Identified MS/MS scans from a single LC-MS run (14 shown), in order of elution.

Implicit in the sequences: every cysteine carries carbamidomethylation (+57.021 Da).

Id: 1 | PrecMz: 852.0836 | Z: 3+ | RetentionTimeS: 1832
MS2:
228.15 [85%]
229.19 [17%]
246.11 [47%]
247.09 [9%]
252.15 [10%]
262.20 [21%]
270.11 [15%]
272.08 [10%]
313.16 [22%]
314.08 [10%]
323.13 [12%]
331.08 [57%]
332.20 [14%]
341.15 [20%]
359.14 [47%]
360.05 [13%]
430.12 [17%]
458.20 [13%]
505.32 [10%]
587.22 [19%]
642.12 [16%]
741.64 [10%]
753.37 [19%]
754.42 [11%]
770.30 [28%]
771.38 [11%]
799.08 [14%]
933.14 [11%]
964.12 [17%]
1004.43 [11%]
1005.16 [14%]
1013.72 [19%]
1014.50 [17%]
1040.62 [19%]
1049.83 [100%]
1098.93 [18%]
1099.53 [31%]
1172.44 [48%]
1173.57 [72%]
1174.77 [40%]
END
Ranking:
1. STGLVATSEINHATPAAYGAHNESR, 0.99
Calculated mass: 2553.2208 Da
Precursor error: +3.2 ppm
Bond coverage: 12 of 24
Protein match: Alkaline phosphatase 4 (phoA, P19406)
Measured neutral mass: 2553.229 Da
Residues the ladder does not order: S1-G3, T7-N11, H12-T14, P15-A16, G19-A20, N22-E23, S24-R25
Annotated peaks:
- b3-H2O, 228.15
- b3, 246.11
- y2, 262.20
- b4-H2O, 341.15
- b4, 359.14
- b4 iso1, 360.05
- a5, 430.12
- b5, 458.20
- y4, 505.32
- y5, 642.12
- y14++, 741.64
- y7-NH3, 753.37
- y7-NH3 iso1, 754.42
- y7, 770.30
- y7 iso1, 771.38
- y8, 933.14
- y9, 1004.43
- y19++, 1013.72
- y21++, 1098.93
- y11, 1172.44

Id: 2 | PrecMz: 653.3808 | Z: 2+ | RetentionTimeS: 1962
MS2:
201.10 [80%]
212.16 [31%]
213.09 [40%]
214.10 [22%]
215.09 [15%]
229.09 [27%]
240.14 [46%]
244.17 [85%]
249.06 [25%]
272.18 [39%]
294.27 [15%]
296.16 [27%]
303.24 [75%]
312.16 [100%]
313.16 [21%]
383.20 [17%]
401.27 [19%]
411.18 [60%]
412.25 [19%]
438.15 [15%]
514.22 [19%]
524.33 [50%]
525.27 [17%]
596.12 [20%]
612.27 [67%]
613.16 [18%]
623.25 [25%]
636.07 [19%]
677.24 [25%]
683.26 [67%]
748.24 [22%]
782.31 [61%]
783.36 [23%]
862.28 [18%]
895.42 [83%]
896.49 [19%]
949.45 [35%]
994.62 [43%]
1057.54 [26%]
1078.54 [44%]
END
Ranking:
1. DPVVLVAPPDKR, 0.99
Calculated mass: 1304.7452 Da
Precursor error: +1.4 ppm
Bond coverage: 8 of 11
Protein match: HTH-type transcriptional regulator CitR (citR, P39127)
Measured neutral mass: 1304.747 Da
Residues the ladder does not order: P8-D10, K11-R12
Annotated peaks:
- b2, 213.09
- b3-H2O, 294.27
- y2, 303.24
- b3, 312.16
- a4, 383.20
- y3-NH3, 401.27
- b4, 411.18
- b4 iso1, 412.25
- b5, 524.33
- b5 iso1, 525.27
- y11++, 596.12
- y5, 612.27
- y5 iso1, 613.16
- b6, 623.25
- y6, 683.26
- y7, 782.31
- y7 iso1, 783.36
- y8, 895.42
- y8 iso1, 896.49
- y9, 994.62

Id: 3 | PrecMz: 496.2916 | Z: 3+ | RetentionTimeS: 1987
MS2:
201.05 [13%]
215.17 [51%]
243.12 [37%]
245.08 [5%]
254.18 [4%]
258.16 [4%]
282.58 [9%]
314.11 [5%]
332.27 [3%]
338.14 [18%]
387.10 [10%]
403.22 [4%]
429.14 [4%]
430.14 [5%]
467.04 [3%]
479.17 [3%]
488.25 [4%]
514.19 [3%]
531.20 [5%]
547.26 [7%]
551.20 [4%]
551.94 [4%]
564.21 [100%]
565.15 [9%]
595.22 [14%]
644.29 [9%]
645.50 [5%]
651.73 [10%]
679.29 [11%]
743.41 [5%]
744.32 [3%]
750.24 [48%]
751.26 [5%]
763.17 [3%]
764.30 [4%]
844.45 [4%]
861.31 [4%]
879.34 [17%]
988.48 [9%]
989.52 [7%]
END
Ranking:
1. GQISLGSTVIQAGKK, 0.90
Calculated mass: 1485.8515 Da
Precursor error: +1.0 ppm
Bond coverage: 10 of 14
Protein match: Energy-coupling factor transporter ATP-binding protein EcfA2 (ecfAB, P70970)
Measured neutral mass: 1485.853 Da
Residues the ladder does not order: G1-Q2, G6-S7, G13-K15
Annotated peaks:
- y2-NH3, 258.16
- y8+++, 282.58
- y3, 332.27
- y4, 403.22
- y5-NH3, 514.19
- y5, 531.20
- y11++, 551.20
- y12++, 595.22
- y6, 644.29
- y13++, 651.73
- y7, 743.41
- y8, 844.45
- y10, 988.48
- y10 iso1, 989.52

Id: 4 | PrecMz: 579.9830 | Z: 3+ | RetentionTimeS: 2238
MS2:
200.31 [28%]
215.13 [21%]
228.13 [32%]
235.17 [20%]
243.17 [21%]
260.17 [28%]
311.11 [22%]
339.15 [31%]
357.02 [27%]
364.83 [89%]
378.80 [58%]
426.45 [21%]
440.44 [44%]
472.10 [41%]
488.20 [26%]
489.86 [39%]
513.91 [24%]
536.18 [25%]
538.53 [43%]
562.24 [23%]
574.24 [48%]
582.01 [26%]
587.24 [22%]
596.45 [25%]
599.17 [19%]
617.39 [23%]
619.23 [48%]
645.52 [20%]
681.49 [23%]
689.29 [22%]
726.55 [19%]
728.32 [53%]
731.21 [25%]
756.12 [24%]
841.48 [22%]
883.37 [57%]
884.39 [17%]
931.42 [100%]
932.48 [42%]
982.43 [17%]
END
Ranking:
1. QGTSMASPHIAGAVAVIK, 0.90
Calculated mass: 1736.9243 Da
Precursor error: +1.6 ppm
Bond coverage: 8 of 17
Protein match: Minor extracellular protease Vpr (vpr, P29141)
Measured neutral mass: 1736.927 Da
Residues the ladder does not order: Q1-T3, S4-M5, A11-V16, I17-K18
Annotated peaks:
- y2-NH3, 243.17
- y2, 260.17
- y8++, 364.83
- b9-H2O++, 440.44
- b5-NH3, 488.20
- y10++, 489.86
- y11++, 538.53
- prec-H2O+++, 574.24
- y12++, 582.01
- b13-H2O++, 596.45
- y13++, 617.39
- b15-H2O++, 681.49
- y15++, 726.55
- y8, 728.32
- y9, 841.48

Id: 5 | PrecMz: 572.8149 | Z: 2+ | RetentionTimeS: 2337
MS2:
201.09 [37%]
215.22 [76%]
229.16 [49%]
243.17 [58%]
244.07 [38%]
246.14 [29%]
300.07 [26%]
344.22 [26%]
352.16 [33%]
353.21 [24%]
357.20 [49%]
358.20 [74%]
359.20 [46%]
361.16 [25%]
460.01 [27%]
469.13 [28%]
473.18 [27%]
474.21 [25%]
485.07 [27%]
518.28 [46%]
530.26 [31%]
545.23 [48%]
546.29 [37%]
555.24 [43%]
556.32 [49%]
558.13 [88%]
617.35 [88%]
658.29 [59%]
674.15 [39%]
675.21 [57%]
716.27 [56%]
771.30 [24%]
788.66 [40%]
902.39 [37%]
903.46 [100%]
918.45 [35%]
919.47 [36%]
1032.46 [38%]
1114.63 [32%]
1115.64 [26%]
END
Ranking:
1. LEDIEALSVR, 0.99
Calculated mass: 1143.6136 Da
Precursor error: +1.5 ppm
Bond coverage: 5 of 9
Protein match: Putative sigma L-dependent transcriptional regulator YqiR (yqiR, P54529)
Measured neutral mass: 1143.615 Da
Residues the ladder does not order: L1-E2, A6-L7, S8-R10
Annotated peaks:
- a2, 215.22
- b2, 243.17
- y3-NH3, 344.22
- b3, 358.20
- y3, 361.16
- y5, 545.23
- y6, 674.15
- y8, 902.39

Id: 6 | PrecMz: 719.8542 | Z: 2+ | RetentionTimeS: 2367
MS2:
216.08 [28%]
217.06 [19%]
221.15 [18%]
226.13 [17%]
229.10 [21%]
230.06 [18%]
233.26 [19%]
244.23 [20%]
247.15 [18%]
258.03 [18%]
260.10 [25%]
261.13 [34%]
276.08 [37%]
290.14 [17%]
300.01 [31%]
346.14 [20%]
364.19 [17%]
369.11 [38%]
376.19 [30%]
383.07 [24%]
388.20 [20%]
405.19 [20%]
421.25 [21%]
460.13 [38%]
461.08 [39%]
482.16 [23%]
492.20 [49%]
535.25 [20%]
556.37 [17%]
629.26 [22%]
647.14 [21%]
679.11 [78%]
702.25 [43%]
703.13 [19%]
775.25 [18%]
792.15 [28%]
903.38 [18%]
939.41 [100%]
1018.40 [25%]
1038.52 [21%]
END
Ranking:
1. GEITVFIGSNGCGK, 0.99
Calculated mass: 1437.6922 Da
Precursor error: +1.1 ppm
Bond coverage: 8 of 13
Protein match: Probable siderophore transport system ATP-binding protein YusV (yusV, O32188)
Measured neutral mass: 1437.694 Da
Residues the ladder does not order: G1-I3, G8-S9, C12-K14
Annotated peaks:
- b3, 300.01
- y3-H2O, 346.14
- y3, 364.19
- b4-H2O, 383.07
- y4, 421.25
- b5-H2O, 482.16
- y5, 535.25
- b6-H2O, 629.26
- b6, 647.14
- y7, 679.11
- y8-NH3, 775.25
- y8, 792.15
- y9, 939.41
- b10, 1018.40
- y10, 1038.52

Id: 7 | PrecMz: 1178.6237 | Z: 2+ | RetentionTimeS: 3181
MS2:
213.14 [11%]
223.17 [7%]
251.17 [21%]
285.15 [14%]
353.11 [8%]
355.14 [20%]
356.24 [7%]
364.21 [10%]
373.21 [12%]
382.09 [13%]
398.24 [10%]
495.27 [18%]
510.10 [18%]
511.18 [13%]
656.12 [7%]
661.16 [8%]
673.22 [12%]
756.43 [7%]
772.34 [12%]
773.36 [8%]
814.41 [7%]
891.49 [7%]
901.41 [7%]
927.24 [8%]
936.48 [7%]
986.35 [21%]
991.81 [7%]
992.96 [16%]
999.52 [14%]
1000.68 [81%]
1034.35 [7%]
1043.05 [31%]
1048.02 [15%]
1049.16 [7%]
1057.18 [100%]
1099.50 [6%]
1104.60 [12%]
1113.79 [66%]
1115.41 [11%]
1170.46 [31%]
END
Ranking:
1. KPFHYVEVNKDEDLFHLLI, 0.90
Calculated mass: 2355.2263 Da
Precursor error: +2.8 ppm
Bond coverage: 7 of 18
Protein match: L-threonine dehydratase biosynthetic IlvA (ilvA, P37946)
Measured neutral mass: 2355.233 Da
Residues the ladder does not order: K1-F3, V8-D11, E12-F15, H16-I19
Annotated peaks:
- b3-H2O, 355.14
- b3, 373.21
- y4, 495.27
- b4, 510.10
- b5-NH3, 656.12
- b5, 673.22
- b6, 772.34
- b7, 901.41
- y16++, 992.96
- y8, 999.52
- y17-H2O++, 1057.18
- prec-NH3++, 1170.46

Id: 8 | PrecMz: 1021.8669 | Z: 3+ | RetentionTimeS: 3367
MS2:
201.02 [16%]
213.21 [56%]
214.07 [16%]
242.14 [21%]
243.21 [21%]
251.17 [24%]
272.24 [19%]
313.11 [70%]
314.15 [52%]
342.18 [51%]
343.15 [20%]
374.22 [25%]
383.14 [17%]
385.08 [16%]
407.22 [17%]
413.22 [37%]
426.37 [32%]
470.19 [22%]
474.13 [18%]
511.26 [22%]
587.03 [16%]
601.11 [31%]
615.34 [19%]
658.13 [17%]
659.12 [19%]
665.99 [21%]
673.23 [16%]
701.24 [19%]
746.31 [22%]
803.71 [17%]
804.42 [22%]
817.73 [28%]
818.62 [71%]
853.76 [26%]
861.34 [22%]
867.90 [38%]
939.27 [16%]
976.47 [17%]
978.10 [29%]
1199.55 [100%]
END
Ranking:
1. ALQILEEHGLTYEHVPSGIDDMTIILR, 0.90
Calculated mass: 3062.5747 Da
Precursor error: +1.4 ppm
Bond coverage: 10 of 26
Protein match: Aspartokinase 3 (yclM, P94417)
Measured neutral mass: 3062.579 Da
Residues the ladder does not order: A1-Q3, L5-H14, P16-G18, T23-I24, I25-R27
Annotated peaks:
- y3++, 201.02
- b3, 313.11
- y3-H2O, 383.14
- b4, 426.37
- a5, 511.26
- y5, 615.34
- b18+++, 659.12
- y12++, 665.99
- y6, 746.31
- b14++, 817.73
- y7, 861.34
- b15++, 867.90
- y8, 976.47

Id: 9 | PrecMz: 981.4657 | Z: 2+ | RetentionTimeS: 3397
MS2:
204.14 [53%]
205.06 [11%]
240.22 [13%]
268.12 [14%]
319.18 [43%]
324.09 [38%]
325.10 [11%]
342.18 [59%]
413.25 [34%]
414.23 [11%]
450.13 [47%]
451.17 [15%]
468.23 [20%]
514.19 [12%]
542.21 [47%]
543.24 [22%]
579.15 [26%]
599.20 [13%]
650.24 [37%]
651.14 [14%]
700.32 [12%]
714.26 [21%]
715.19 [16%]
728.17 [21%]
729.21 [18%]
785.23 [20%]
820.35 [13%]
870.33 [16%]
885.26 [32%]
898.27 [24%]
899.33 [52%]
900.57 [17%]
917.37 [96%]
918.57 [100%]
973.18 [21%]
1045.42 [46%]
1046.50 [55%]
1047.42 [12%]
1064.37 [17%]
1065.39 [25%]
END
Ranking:
1. HGFAEWGLFPGIAEMDGK, 0.99
Calculated mass: 1960.9142 Da
Precursor error: +1.4 ppm
Bond coverage: 13 of 17
Protein match: Putative phosphinothricin acetyltransferase YwnH (ywnH, P71043)
Measured neutral mass: 1960.917 Da
Residues the ladder does not order: H1-F3, G11-I12, G17-K18
Annotated peaks:
- y2, 204.14
- y3, 319.18
- b3-H2O, 324.09
- b3, 342.18
- b4, 413.25
- b4 iso1, 414.23
- y4, 450.13
- y4 iso1, 451.17
- a5, 514.19
- b5, 542.21
- b5 iso1, 543.24
- y5, 579.15
- y6, 650.24
- y6 iso1, 651.14
- a6, 700.32
- b6, 728.17
- b7, 785.23
- y8, 820.35
- a8, 870.33
- b8, 898.27
- y9, 917.37
- b9, 1045.42
- y10, 1064.37

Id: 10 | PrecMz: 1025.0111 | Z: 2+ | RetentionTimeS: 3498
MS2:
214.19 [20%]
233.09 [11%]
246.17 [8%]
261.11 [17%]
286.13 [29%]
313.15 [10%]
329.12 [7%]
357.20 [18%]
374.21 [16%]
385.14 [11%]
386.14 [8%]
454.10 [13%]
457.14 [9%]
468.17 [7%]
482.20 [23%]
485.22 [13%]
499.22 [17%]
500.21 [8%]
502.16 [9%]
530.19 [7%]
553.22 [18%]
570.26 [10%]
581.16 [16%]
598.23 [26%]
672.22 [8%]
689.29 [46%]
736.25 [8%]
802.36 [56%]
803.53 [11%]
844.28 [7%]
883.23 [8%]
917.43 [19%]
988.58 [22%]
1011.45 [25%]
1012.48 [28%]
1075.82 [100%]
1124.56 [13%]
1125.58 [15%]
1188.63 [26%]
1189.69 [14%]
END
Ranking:
1. EASPYLTYLGAFSFQAQR, 0.90
Calculated mass: 2048.0003 Da
Precursor error: +3.6 ppm
Bond coverage: 7 of 17
Measured neutral mass: 2048.008 Da
Residues the ladder does not order: E1-P4, Y5-Y8, G10-A11, S13-F14, A16-R18
Annotated peaks:
- y2-NH3, 286.13
- a4 or y3-NH3, 357.20
- y3, 374.21
- b4, 385.14
- y4-NH3, 485.22
- y4, 502.16
- b5-H2O, 530.19
- y6, 736.25
- y7, 883.23
- y9, 1011.45
- y10, 1124.56

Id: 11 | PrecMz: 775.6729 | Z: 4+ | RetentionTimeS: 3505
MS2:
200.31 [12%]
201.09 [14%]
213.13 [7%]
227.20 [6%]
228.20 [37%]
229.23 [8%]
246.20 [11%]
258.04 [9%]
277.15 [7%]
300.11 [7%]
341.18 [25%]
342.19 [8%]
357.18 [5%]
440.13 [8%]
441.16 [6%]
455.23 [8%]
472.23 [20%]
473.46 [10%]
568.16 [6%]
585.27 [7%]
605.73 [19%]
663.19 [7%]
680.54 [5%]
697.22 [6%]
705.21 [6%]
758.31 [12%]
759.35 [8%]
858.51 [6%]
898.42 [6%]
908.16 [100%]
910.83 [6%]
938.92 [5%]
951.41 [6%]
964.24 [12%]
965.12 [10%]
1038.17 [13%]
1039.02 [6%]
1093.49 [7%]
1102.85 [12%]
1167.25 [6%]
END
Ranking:
1. NIIVAGEAEEFLPLEDLHAEPVKLPEVK, 0.99
Calculated mass: 3098.6540 Da
Precursor error: +2.7 ppm
Bond coverage: 8 of 27
Protein match: 2,3-dihydroxybenzoate-AMP ligase (dhbE, P40871)
Measured neutral mass: 3098.662 Da
Residues the ladder does not order: N1-I3, A5-E7, A8-F11, P13-K23, P25-E26, V27-K28
Annotated peaks:
- b2 or y2-H2O, 228.20
- y2, 246.20
- b3, 341.18
- b4, 440.13
- y4-NH3 or y8++, 455.23
- y4, 472.23
- y5, 585.27
- y16+++, 605.73
- b7, 697.22
- y16-H2O++, 898.42
- y17++, 964.24

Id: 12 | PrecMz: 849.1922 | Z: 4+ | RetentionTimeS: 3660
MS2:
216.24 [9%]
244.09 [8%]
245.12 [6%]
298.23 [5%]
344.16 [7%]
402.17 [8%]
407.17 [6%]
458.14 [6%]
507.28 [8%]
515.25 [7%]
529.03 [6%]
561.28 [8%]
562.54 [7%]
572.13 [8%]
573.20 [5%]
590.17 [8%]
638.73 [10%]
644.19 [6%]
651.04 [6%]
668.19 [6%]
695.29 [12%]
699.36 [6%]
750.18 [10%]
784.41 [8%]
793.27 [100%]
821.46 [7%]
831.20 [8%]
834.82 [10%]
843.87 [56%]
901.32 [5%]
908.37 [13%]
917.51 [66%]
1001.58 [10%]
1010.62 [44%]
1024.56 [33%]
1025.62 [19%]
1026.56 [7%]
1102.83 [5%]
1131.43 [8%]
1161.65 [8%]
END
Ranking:
1. GASCTITNIGSAGGQWFTPVINHPEVAILGIGR, 0.90
Calculated mass: 3392.7299 Da
Precursor error: +2.9 ppm
Bond coverage: 12 of 32
Protein match: Dihydrolipoyllysine-residue acetyltransferase component of pyruvate dehydrogenase complex (pdhC, P21883)
Measured neutral mass: 3392.740 Da
Residues the ladder does not order: G1-I6, T7-G13, G14-W16, P19-V20, P24-V26, A27-I28, G30-R33
Annotated peaks:
- y4, 402.17
- y5, 515.25
- b6-H2O, 572.13
- b6, 590.17
- y12++, 638.73
- y13++, 695.29
- y7, 699.36
- y15++, 793.27
- y16-NH3++ or y16-H2O++, 834.82
- y16++, 843.87
- b9-NH3, 901.32
- y17-NH3++ or y17-H2O++, 908.37
- y17++, 917.51
- y10, 1024.56
- y10 iso1, 1025.62
- y20++, 1102.83
- y11, 1161.65

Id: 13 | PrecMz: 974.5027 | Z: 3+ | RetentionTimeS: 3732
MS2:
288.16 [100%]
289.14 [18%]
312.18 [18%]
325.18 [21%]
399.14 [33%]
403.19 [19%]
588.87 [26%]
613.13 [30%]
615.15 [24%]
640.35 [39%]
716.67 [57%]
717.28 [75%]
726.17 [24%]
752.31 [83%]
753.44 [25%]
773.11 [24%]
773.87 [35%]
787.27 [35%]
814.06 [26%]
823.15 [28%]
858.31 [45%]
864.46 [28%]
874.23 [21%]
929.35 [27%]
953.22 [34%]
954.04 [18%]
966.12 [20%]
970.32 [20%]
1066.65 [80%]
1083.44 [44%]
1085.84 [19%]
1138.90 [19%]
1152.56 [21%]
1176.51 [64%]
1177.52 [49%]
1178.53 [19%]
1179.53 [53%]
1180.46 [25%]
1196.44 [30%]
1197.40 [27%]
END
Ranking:
1. MTDQHLEDLIVHIVTPLVDHPDDIR, 0.99
Calculated mass: 2920.4753 Da
Precursor error: +3.8 ppm
Bond coverage: 13 of 24
Protein match: RNA-binding protein KhpA (khpA, O31738)
Measured neutral mass: 2920.486 Da
Residues the ladder does not order: M1-H5, E7-D8, V11-H12, P16-D19, P21-D22, I24-R25
Annotated peaks:
- y2, 288.16
- y3, 403.19
- y10++, 588.87
- b5, 613.13
- y5, 615.15
- b12++, 717.28
- b6, 726.17
- y6, 752.31
- y6 iso1, 753.44
- b13++, 773.87
- y14++ or b14-H2O++, 814.06
- b14++, 823.15
- b15-H2O++, 864.46
- b8, 970.32
- b9, 1083.44
- b19++, 1085.84
- y10, 1176.51
- y10 iso1, 1177.52
- b10, 1196.44
- b10 iso1, 1197.40

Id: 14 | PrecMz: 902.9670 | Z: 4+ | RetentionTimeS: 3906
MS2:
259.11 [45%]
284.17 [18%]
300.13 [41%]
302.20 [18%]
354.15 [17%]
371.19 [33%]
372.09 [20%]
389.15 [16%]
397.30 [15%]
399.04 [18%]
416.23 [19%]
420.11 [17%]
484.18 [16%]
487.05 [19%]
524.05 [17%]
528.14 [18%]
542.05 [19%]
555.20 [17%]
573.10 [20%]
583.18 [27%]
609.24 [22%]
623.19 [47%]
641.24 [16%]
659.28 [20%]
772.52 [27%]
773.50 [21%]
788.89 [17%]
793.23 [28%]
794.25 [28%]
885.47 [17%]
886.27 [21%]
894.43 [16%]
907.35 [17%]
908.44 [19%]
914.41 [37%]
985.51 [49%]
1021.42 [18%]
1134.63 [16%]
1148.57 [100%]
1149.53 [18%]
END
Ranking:
1. ALDADSIPVNFLHAIDGTPLEGVNELNPLYCLK, 0.90
Calculated mass: 3607.8232 Da
Precursor error: +4.3 ppm
Bond coverage: 7 of 32
Protein match: Biotin synthase (bioB, P53557)
Measured neutral mass: 3607.839 Da
Residues the ladder does not order: A1-D3, D5-S6, I7-L26, P28-L29, C31-K33
Annotated peaks:
- b3, 300.13
- b4, 371.19
- y6++, 397.30
- y3, 420.11
- b6-H2O, 555.20
- b6, 573.10
- y4, 583.18
- y6, 793.23
- y7, 907.35

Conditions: The biological source of the sample is Bacillus subtilis subsp. subtilis NCIB 3610 = ATCC 6051 = DSM 10. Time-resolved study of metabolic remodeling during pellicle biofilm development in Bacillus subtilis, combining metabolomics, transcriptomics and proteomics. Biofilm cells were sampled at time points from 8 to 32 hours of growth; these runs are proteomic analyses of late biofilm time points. The sample: strain: NCIB 3610; material: pellicle biofilm cells; time: 32 h. The protease used was trypsin. Fragmentation: HCD. Fragments were measured at unit resolution, so match them within 0.5 m/z.